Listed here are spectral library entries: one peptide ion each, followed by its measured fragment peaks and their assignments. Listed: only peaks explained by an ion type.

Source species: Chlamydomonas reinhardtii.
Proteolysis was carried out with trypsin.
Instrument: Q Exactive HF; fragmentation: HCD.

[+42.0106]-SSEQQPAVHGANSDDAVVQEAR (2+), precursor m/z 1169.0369
[175.119:17] y(1)
[246.156:24] y(2)
[257.124:27] internal QQ
[328.113:11] b(3)-H2O
[346.124:20] b(3)
[405.222:13] internal PAVH
[456.172:15] b(4)-H2O
[474.180:14] b(4)
[503.257:12] y(4)
[602.240:29] b(5)
[602.333:10] y(5)
[701.395:14] y(6)
[734.836:34] y(14)++
[772.427:43] y(7)
[859.898:12] y(17)-NH3++
[868.419:68] y(17)++
[887.451:32] y(8)
[923.940:20] y(18)-NH3++
[987.954:15] y(19)-NH3++
[1006.442:19] b(9)
[1104.501:12] y(21)++
[1160.023:16] precursor-H2O++
[1160.543:41] precursor-NH3++
[1203.542:21] y(11)
[1274.592:20] y(12)
[1331.621:99] y(13)
[1468.673:100] y(14)
[1565.642:19] b(15)
[1567.732:20] y(15)
[1735.834:69] y(17)
Match confidence: 0.99